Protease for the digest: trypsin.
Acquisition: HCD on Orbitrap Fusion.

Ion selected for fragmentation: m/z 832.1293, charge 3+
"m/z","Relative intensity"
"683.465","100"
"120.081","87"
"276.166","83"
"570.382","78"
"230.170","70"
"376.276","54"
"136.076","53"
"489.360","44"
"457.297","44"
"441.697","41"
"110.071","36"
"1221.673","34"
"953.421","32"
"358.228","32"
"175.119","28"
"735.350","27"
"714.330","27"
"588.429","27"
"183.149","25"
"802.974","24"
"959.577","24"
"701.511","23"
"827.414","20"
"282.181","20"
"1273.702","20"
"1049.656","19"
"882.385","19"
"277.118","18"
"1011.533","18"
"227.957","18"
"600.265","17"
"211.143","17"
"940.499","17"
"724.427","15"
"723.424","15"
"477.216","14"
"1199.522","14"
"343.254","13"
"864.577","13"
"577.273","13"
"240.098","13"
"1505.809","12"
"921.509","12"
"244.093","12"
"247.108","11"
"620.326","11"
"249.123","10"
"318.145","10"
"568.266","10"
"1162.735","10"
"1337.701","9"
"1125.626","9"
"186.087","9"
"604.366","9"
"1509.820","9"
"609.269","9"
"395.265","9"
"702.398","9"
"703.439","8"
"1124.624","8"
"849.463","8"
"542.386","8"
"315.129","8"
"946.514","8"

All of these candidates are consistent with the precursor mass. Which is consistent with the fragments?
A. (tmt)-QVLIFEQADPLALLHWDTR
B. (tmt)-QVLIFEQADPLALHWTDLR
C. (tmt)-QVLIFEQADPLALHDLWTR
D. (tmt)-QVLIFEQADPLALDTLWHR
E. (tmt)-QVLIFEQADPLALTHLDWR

The answer is A.

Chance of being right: 99%
Annotation: {"immonium H": 110.071, "immonium F": 120.081, "y1": 175.119, "int. PL-CO": 183.149, "int. PL": 211.143, "intact tag": 230.170, "int. FE-CO": 249.123, "y2": 276.166, "int. FE": 277.118, "int. PLA": 282.181, "int. QAD": 315.129, "b1": 358.228, "int. PLAL": 395.265, "b2": 457.297, "a3": 542.386, "b3": 570.382, "y4": 577.273, "b4": 683.465, "y5": 714.330, "y6": 827.414, "y7": 940.499, "b6": 959.577, "y8": 1011.533, "y9": 1124.624, "y9 13C": 1125.626, "y10": 1221.673, "b9": 1273.702}